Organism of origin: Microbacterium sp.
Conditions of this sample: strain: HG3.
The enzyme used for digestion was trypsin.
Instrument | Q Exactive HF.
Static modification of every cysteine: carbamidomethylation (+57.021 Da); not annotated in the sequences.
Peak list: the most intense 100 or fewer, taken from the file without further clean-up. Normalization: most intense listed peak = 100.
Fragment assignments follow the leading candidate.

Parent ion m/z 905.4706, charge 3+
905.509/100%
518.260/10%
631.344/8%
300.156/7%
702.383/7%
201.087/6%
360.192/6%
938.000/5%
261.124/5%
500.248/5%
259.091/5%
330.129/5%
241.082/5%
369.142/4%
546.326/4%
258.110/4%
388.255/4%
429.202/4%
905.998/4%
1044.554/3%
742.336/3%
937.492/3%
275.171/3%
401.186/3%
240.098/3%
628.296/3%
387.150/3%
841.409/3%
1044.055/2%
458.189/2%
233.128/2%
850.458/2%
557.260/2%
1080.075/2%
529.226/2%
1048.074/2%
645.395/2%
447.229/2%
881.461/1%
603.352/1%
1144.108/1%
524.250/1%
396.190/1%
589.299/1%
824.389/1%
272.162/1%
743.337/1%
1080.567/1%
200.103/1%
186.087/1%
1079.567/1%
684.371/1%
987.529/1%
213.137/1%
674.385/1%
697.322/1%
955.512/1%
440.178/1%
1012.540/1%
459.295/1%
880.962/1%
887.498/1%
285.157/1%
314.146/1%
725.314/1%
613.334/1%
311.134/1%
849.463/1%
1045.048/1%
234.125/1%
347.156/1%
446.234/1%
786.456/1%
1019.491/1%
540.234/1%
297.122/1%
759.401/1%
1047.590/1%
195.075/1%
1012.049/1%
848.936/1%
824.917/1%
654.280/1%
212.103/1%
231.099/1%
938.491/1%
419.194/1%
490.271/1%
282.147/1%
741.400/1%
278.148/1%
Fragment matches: {"850.458": "y7", "880.962": "y16^2", "937.492": "y17^2", "1044.055": "y19^2", "1079.567": "y20^2", "300.156": "b3", "429.202": "b4", "557.260": "b5", "628.296": "b6", "742.336": "b7", "841.409": "b8", "786.456": "y7-64", "1019.491": "y9-17", "282.147": "b3-18", "540.234": "b5-17", "725.314": "b7-17", "824.389": "b8-17", "272.162": "a3", "285.157": "internal-ANV", "314.146": "internal-QAN", "330.129": "internal-AEE", "369.142": "internal-EEQ-18", "387.150": "internal-EEQ", "458.189": "internal-AEEQ", "743.337": "b7 isotope", "881.461": "y16^2 isotope", "938.000": "y17^2 isotope", "1044.554": "y19^2 isotope", "1045.048": "y19^2 2nd isotope", "1080.075": "y20^2 isotope", "1080.567": "y20^2 2nd isotope"}
Best candidate: VAEEQANVLIQNAAVQADRLM[+15.9949]TSAR
Confidence in the match: high
Lower-ranked matches: none found
Calculated monoisotopic mass: 2713.3817 Da; Intensity explained: 23%; Bonds covered: 8 of 24; Order not fixed by the main ion series: V1-E3, I10-D18, R19-R25